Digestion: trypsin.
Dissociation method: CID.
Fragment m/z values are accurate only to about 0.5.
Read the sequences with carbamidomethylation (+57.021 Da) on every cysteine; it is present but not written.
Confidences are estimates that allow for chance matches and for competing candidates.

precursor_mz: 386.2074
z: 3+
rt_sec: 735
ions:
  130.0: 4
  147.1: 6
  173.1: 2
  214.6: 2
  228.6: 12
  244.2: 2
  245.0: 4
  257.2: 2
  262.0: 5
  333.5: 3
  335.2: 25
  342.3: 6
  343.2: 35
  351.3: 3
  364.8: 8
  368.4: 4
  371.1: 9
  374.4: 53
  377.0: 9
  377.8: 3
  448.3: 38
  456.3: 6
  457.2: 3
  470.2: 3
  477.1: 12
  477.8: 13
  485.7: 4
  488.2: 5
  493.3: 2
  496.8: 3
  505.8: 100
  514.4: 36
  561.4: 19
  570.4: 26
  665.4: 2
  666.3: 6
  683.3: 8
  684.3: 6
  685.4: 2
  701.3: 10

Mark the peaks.
147.1 is y1 +Q; 262.0 is y2 +D; 488.2 is y4 +PE; 701.3 is y6 +GR; 351.3 is y6++; 244.2 is b2 +RS; 343.2 is b3 +V; 456.3 is b4 +I; 228.6 is b4++; 257.2 is b5++ +G; 335.2 is b6++ +R; 448.3 is b8++ +PE; 505.8 is b9++ +D; 130.0 is y1-NH3; 245.0 is y2-NH3; 470.2 is y4-H2O; 683.3 is y6-H2O; 496.8 is b9-H2O++

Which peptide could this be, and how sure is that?
RSVIGRPEDQ
Confidence in the match: 0.99
Alternative assignments: none close

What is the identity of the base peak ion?
It is b9++ at m/z 505.8: the first 9 residues (RSVIGRPED), charge 2+.

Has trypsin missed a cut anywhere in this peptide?
Missed after R1; count 1.